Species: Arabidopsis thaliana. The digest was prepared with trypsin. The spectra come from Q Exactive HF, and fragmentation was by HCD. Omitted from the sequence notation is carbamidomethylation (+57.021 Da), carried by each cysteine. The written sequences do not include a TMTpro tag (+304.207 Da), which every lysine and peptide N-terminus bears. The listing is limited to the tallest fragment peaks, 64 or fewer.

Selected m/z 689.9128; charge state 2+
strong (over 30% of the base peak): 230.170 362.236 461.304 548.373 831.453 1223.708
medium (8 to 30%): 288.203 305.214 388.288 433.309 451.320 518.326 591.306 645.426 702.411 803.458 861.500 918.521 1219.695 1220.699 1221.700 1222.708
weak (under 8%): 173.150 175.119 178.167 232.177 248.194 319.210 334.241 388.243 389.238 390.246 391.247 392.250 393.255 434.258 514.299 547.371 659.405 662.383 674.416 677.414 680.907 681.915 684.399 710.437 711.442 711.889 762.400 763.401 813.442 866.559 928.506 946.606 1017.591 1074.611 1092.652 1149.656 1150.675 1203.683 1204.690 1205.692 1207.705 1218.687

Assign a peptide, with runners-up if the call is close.
GVGPSEPK
Confidence: 0.99

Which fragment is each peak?
305.214 [cleaved tag]; 334.241 [a1]; 362.236 [b1]; 433.309 [a2]; 451.320 [y1]; 461.304 [b2]; 518.326 [b3]; 548.373 [y2]; 659.405 [y3-H2O]; 674.416 [a5]; 677.414 [y3]; 680.907 [precursor-H2O^2]; 684.399 [b5-H2O]; 702.411 [b5]; 803.458 [a6]; 813.442 [b6-H2O]; 831.453 [b6]; 861.500 [y5]; 918.521 [y6]; 928.506 [b7]; 1017.591 [y7]

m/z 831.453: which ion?
m/z 831.453 represents b6, namely the first 6 residues (GVGPSE), charge 1+.

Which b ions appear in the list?
b1, b2, b3, b5, b6 and b7.

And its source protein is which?
Outer membrane OMP85 family protein (F9F8.12, Q9SRL6), residues 401 to 408 (other genes whose proteins hold it: 3).